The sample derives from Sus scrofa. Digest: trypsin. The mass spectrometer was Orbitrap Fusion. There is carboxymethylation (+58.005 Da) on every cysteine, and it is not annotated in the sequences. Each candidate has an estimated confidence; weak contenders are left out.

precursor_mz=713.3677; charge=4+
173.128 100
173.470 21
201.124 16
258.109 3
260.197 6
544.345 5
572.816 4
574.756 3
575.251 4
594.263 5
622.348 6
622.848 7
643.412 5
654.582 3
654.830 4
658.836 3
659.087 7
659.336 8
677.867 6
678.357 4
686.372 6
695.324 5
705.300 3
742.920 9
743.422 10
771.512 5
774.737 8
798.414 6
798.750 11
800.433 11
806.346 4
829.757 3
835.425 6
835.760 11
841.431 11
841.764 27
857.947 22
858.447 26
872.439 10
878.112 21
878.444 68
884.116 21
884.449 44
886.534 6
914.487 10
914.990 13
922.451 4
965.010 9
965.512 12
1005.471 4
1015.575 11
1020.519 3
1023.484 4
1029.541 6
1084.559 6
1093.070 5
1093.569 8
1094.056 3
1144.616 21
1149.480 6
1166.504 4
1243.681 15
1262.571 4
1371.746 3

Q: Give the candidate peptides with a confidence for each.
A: SLQEAHQQTLDDLQVEEDKVNGLIK, probability 0.99

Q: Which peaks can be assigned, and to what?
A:
| m/z | ion |
|---|---|
| 260.197 | y2 +IK |
| 544.345 | y5 +NGL |
| 643.412 | y6 +V |
| 771.512 | y7 +K |
| 886.534 | y8 +D |
| 1015.575 | y9 +E |
| 1144.616 | y10 +E |
| 572.816 | y10^2+ |
| 1243.681 | y11 +V |
| 622.348 | y11^2+ |
| 1371.746 | y12 +Q |
| 686.372 | y12^2+ |
| 742.920 | y13^2+ +L |
| 800.433 | y14^2+ +D |
| 857.947 | y15^2+ +D |
| 914.487 | y16^2+ +L |
| 965.010 | y17^2+ +T |
| 1093.070 | y19^2+ +QQ |
| 774.737 | y20^3+ +H |
| 798.414 | y21^3+ +A |
| 841.431 | y22^3+ +E |
| 884.116 | y23^3+ +Q |
| 201.124 | b2 +SL |
| 1023.484 | b9 |
| 677.867 | y12-NH3^2+ |
| 1020.519 | y18-NH3^2+ |
| 1084.559 | y19-NH3^2+ |
| 1005.471 | b9-H2O |
| 173.128 | a2 |
| 258.109 | int. QE |
| 622.848 | y11^2+ M+1 |
| 743.422 | y13^2+ M+1 |
| 798.750 | y21^3+ M+1 |
| 841.764 | y22^3+ M+1 |
| 858.447 | y15^2+ M+1 |
| 884.449 | y23^3+ M+1 |
| 914.990 | y16^2+ M+1 |
| 965.512 | y17^2+ M+1 |
| 1093.569 | y19^2+ M+1 |

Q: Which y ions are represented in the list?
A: y2, y5, y6, y7, y8, y9, y10, y11, y12, y13, y14, y15, y16, y17, y19, y20, y21, y22 and y23.